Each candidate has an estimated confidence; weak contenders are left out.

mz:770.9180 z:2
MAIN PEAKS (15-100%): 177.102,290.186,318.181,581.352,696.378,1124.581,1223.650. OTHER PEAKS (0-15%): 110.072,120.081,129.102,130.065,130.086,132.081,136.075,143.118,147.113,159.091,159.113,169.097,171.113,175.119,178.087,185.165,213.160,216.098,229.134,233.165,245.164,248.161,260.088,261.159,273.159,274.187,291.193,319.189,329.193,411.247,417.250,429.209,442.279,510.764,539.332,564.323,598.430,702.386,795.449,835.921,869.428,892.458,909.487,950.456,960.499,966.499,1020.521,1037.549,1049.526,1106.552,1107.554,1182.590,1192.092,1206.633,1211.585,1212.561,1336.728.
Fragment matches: 290.186 a2, 177.102 a1, 1124.581 y10, 318.181 b2, 581.352 y5, 1223.650 y11, 696.378 y6, 120.081 imm. F, 175.119 y1, 909.487 y8, 110.072 imm. H, 795.449 y7, 417.250 b3, 1037.549 y9, 411.247 y3, 1107.554 y10-NH3, 274.187 y2, 1206.633 y11-NH3, 216.098 internal SQ, 1020.521 y9-NH3, 1336.728 y12, 143.118 internal GL-CO, 171.113 internal GL, 185.165 internal LV-CO, 892.458 y8-NH3, 429.209 internal VSQN, 510.764 y9-NH3++, 213.160 internal LV, 564.323 y5-NH3
Sequences that fit:
- [Carbamidomethyl]-FLVSQNVDGLHVR [0.85]
Theoretical neutral mass: 1539.8158 Da
Intensity explained: 76%
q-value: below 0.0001
Source protein: NAD-dependent protein deacylase sirtuin-6 (SIRT6, Q8N6T7)
Residues: 109-121

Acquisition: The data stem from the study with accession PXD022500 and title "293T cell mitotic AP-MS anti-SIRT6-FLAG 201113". Organism(s): Homo sapiens. Recorded for this sample: strain: HEK293T; material: cells; treatment: paclitaxel (mitotic arrest); time: mitosis; medium: DMEM with 10% fetal bovine serum; extract: anti-FLAG immunoprecipitation, in-gel digest. Digestion protease: trypsin. Acquisition details: instrument Q Exactive HF, fragmentation HCD.